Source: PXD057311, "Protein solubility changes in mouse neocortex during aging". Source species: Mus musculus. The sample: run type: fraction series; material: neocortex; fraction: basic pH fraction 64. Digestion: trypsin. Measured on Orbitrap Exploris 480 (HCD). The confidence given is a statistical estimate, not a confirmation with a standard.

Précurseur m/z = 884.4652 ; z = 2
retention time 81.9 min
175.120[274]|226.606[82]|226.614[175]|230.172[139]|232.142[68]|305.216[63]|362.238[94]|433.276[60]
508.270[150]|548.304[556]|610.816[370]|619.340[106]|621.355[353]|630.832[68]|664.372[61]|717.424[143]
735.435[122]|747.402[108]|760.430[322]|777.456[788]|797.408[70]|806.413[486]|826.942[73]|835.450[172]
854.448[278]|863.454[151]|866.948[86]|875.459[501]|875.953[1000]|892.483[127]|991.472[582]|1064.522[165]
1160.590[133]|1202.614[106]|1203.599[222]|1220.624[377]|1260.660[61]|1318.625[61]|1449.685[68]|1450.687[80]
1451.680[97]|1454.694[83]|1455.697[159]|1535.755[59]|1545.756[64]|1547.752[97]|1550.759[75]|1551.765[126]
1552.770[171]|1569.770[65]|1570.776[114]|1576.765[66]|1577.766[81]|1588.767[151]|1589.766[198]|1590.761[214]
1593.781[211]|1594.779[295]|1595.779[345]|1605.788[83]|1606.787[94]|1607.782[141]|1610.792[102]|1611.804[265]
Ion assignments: 175.120 -> y1, 508.270 -> y3, 664.372 -> y4, 777.456 -> y5, 892.483 -> y6, 1220.624 -> y9, 610.816 -> y9²⁺, 362.238 -> b1, 433.276 -> b2, 548.304 -> b3, 619.340 -> b4, 747.402 -> b5, 991.472 -> b7, 1260.660 -> b9, 630.832 -> b9²⁺, 797.408 -> b11²⁺, 760.430 -> y5-NH3, 1202.614 -> y9-H2O, 1203.599 -> y9-NH3, 1318.625 -> y10-NH3, 875.459 -> p-H2O²⁺, 875.953 -> p-NH3²⁺, 305.216 -> intact tag
Hits:
1. (tmtpro)-GADAQEDLRWFR, secure
PTMs: a TMTpro tag on the N-terminus
Precursor error: +7.6 ppm
Share of listed intensity explained: 50%
Backbone bonds with an ion: 10 of 11
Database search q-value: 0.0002
Protein match: Protein kinase C and casein kinase substrate in neurons protein 1 (Pacsin1, Q61644)
Position in protein: 274-285
Species: Mus musculus
Neutral mass: 1766.916 Da
Order not shown by the fragments: W10-F11